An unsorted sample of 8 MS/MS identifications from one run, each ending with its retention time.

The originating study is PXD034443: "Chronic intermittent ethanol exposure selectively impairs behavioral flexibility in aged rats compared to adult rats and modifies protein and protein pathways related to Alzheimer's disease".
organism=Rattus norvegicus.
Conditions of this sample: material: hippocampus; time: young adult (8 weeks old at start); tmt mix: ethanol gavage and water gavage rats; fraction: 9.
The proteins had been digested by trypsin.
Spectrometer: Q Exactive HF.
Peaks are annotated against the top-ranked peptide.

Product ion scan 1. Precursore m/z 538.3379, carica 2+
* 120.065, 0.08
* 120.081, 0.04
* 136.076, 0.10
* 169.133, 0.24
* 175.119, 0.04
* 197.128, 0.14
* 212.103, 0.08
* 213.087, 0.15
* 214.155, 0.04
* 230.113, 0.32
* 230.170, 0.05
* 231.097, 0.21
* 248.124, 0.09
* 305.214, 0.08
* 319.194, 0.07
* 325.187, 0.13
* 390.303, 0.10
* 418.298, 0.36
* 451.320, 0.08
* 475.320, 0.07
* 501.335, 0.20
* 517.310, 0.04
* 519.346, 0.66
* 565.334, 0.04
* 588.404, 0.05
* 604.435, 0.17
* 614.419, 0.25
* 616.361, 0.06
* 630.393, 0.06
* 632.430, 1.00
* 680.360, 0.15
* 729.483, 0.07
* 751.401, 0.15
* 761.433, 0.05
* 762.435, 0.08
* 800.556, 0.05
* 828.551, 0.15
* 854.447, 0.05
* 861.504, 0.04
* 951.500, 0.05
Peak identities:
ion	m/z
y_1 +T	120.065
y_2 +Q	248.124
b_1 +[TMTpro]-I	418.298
b_2 +T	519.346
b_3 +I	632.430
b_4 +P	729.483
b_5 +V	828.551
y_2-18	230.113
y_2-17	231.097
b_2-18	501.335
b_3-18	614.419
a_1	390.303
a_3	604.435
a_5	800.556
int. PV-28	169.133
int. PV	197.128
int. PVQ	325.187
tag ion	305.214
Rank 1: [TMTpro]-ITIPVQT (99%)
Retention time: 91.0 min

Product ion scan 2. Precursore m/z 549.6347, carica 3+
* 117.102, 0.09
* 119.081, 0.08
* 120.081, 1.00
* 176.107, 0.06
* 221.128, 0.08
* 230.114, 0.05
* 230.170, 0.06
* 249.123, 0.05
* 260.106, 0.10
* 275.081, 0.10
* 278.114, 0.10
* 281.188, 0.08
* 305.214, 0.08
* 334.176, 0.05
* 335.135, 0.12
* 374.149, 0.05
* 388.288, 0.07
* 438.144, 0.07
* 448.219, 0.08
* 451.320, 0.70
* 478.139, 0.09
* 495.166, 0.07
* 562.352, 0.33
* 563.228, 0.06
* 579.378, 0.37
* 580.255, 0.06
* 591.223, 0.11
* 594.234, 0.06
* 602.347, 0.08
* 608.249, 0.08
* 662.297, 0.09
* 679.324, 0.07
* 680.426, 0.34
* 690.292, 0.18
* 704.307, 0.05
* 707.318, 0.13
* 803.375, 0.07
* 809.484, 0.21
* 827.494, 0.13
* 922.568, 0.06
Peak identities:
ion	m/z
y_1 +K[TMTpro]	451.320
y_2 +Q	579.378
y_3 +T	680.426
y_4 +F	827.494
b_2 +VC[Carbamidomethyl]	260.106
b_3 +N	374.149
b_5 +YG	594.234
b_6 +L	707.318
y_2-17	562.352
y_4-18	809.484
y_5-18	922.568
b_6-17	690.292
b_7-17	803.375
a_6	679.324
int. FT-28	221.128
int. TQ	230.114
int. FT	249.123
int. C[Carbamidomethyl]N	275.081
int. NY	278.114
int. YGL	334.176
int. NYG	335.135
int. C[Carbamidomethyl]NY	438.144
int. NYGL	448.219
int. C[Carbamidomethyl]NYG	495.166
imm(F)	120.081
tag ion	305.214
Rank 1: VC[Carbamidomethyl]NYGLIFTQK[TMTpro] (99%)
Retention time: 79.4 min

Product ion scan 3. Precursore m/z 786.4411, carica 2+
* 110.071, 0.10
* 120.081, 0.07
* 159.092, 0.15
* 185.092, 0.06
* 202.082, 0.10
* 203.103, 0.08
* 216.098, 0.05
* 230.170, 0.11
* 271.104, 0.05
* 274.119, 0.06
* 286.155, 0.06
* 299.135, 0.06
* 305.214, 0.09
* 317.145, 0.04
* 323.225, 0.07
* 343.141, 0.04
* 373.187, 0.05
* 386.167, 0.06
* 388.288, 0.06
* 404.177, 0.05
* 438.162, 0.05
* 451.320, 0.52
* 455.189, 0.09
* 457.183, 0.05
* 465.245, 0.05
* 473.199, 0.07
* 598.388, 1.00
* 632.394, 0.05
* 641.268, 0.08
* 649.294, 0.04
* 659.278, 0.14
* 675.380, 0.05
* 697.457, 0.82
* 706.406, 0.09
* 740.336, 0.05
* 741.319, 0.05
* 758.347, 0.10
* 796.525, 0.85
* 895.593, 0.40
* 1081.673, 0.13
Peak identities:
ion	m/z
y_1 +K[TMTpro]	451.320
y_2 +F	598.388
y_3 +V	697.457
y_4 +V	796.525
y_5 +V	895.593
y_6 +W	1081.673
b_2 +TT	203.103
b_3 +N	317.145
b_4 +S	404.177
b_2-18	185.092
b_3-18	299.135
b_4-18	386.167
b_5-18	473.199
b_6-18	659.278
b_7-18	758.347
int. NS	202.082
int. TN	216.098
int. SW	274.119
int. WV	286.155
int. SWV	373.187
imm(F)	120.081
imm(W)	159.092
tag ion	305.214
Rank 1: TTNSSWVVVFK[TMTpro] (99%)
Retention time: 86.4 min

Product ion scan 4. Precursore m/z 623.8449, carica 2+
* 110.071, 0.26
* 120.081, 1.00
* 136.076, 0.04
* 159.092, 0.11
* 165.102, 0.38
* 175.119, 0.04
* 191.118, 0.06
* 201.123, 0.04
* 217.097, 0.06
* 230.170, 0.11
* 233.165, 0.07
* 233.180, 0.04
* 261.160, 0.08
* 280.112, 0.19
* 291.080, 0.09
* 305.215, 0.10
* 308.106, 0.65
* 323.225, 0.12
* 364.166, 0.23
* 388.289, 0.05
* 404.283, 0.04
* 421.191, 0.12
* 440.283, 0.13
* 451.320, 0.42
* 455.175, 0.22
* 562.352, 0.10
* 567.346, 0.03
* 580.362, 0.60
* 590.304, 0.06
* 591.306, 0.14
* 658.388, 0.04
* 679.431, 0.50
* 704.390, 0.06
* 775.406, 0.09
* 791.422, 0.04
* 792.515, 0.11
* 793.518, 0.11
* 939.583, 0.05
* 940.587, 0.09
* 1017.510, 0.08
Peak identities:
ion	m/z
y_1 +K[TMTpro]	451.320
y_2 +E	580.362
y_3 +V	679.431
y_4 +L	792.515
y_5 +F	939.583
b_2 +FC[Carbamidomethyl]	308.106
b_3 +F	455.175
y_2-18	562.352
a_2	280.112
int. FL-28	233.165
int. FL	261.160
int. C[Carbamidomethyl]FL	421.191
imm(F)	120.081
tag ion	305.215
Rank 1: FC[Carbamidomethyl]FLVEK[TMTpro] (99%)
Retention time: 80.0 min

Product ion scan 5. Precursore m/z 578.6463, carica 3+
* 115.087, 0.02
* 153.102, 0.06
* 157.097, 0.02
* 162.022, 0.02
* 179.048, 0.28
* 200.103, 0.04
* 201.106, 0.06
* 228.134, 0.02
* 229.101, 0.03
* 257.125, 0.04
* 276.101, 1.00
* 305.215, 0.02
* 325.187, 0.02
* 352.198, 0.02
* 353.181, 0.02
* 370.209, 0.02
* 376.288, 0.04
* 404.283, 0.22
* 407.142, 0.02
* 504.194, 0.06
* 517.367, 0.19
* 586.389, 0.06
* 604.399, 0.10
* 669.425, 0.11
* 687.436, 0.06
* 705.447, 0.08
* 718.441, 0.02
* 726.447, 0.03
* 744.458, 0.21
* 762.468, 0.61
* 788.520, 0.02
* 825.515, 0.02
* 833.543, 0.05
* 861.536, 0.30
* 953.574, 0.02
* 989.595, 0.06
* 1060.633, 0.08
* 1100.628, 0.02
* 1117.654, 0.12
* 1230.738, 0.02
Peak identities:
ion	m/z
y_1 +C[Carbamidomethyl]	179.048
y_2 +P	276.101
y_3 +M	407.142
y_4 +P	504.194
b_1 +[TMTpro]-V	404.283
b_2 +I	517.367
b_3 +S	604.399
b_4 +T	705.447
b_5 +G	762.468
b_6 +V	861.536
b_7 +Q	989.595
b_8 +A	1060.633
b_9 +G	1117.654
b_10 +I	1230.738
b_3-18	586.389
b_4-18	687.436
b_5-18	744.458
b_9-17	1100.628
a_1	376.288
a_6	833.543
int. GV	157.097
int. QA	200.103
int. PM-28	201.106
int. VQ	228.134
int. PM	229.101
int. QAG	257.125
int. QAGI	370.209
tag ion	305.215
Rank 1: [TMTpro]-VISTGVQAGIPMPC[Carbamidomethyl] (99%)
Retention time: 99.9 min

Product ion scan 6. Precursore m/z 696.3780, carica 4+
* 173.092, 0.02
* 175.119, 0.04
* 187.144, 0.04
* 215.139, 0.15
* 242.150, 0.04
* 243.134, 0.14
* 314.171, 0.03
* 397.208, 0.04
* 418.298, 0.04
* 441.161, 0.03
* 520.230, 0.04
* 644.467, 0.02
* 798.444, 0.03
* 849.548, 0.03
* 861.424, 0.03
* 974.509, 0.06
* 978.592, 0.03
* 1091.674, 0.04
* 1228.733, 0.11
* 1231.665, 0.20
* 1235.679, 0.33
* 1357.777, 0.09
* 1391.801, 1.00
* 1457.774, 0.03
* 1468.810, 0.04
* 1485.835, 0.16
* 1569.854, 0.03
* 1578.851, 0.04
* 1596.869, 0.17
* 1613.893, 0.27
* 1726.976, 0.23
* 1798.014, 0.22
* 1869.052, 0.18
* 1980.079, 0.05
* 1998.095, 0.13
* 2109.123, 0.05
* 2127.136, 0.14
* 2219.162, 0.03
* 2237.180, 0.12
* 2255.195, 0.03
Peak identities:
ion	m/z
y_1 +R	175.119
y_4 +ELK[TMTpro]	849.548
y_5 +E	978.592
y_6 +L	1091.674
y_7 +H	1228.733
y_8 +E	1357.777
y_9 +Q	1485.835
y_10 +Q	1613.893
y_11 +I	1726.976
y_12 +A	1798.014
y_13 +A	1869.052
y_14 +E	1998.095
y_15 +E	2127.136
y_16 +Q	2255.195
b_2 +LE	243.134
b_3 +A	314.171
y_9-17	1468.810
y_10-17	1596.869
y_10-18^2	798.444
y_14-18	1980.079
y_15-18	2109.123
y_16-18	2237.180
b_4-18	397.208
a_2	215.139
int. AT	173.092
int. LQ	242.150
Rank 1: LEATLQEEAAIQQEHLEELK[TMTpro]R (99%)
Retention time: 71.8 min

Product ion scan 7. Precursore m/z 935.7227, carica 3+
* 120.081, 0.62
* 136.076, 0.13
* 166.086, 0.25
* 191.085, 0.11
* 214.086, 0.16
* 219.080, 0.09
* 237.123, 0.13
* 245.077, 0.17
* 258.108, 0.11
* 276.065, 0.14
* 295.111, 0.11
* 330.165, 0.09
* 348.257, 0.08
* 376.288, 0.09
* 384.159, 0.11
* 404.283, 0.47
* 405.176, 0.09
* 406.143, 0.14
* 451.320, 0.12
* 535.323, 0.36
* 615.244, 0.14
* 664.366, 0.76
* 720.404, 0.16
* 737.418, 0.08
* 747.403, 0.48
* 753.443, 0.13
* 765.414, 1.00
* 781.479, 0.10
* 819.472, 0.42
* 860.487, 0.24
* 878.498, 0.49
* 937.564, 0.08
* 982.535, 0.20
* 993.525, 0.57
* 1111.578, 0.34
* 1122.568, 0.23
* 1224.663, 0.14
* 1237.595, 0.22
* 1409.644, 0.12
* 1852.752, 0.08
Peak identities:
ion	m/z
y_1 +F	166.086
y_2 +A	237.123
y_3 +M[Oxidation]	384.159
b_1 +[TMTpro]-V	404.283
b_2 +M	535.323
b_3 +E	664.366
b_4 +T	765.414
b_5 +L	878.498
b_6 +D	993.525
b_7 +E	1122.568
b_8 +D	1237.595
b_10 +GD	1409.644
b_4-18	747.403
b_5-18	860.487
b_14-18	1852.752
a_1	376.288
a_4	737.418
int. M[Oxidation]A-28	191.085
int. M[Oxidation]A	219.080
int. DE	245.077
int. QE	258.108
int. C[Carbamidomethyl]D	276.065
int. FM[Oxidation]	295.111
int. TLD	330.165
int. FQE	405.176
imm(F)	120.081
Rank 1: [TMTpro]-VMETLDEDGDGEC[Carbamidomethyl]DFQEFM[Oxidation]AF (99%)
Retention time: 107.0 min

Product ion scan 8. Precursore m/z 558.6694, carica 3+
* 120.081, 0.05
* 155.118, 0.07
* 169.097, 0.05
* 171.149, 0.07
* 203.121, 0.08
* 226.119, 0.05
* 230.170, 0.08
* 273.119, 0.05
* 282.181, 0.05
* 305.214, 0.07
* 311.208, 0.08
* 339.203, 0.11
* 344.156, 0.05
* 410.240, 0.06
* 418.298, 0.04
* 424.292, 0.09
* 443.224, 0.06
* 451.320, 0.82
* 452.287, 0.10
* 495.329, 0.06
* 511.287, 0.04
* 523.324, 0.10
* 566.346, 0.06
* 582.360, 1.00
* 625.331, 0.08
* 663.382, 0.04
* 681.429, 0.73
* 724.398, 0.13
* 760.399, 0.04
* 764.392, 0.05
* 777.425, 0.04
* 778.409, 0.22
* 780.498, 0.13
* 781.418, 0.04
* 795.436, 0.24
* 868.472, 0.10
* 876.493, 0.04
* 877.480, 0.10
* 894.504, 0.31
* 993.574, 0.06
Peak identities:
ion	m/z
y_1 +K[TMTpro]	451.320
y_2 +M	582.360
y_3 +V	681.429
y_4 +V	780.498
b_4	339.203
b_5 +L	452.287
b_6 +A	523.324
b_9 +TGN	795.436
b_10 +V	894.504
b_11 +V	993.574
b_8-18	663.382
b_9-18	777.425
b_9-17	778.409
b_10-18	876.493
b_10-17	877.480
a_4	311.208
a_5	424.292
a_6	495.329
int. PA	169.097
int. GPA	226.119
int. TGN	273.119
int. PAL	282.181
int. ATGN	344.156
int. PALATG	511.287
tag ion	305.214
Rank 1: LGPALATGNVVVMK[TMTpro] (99%)
Retention time: 81.2 min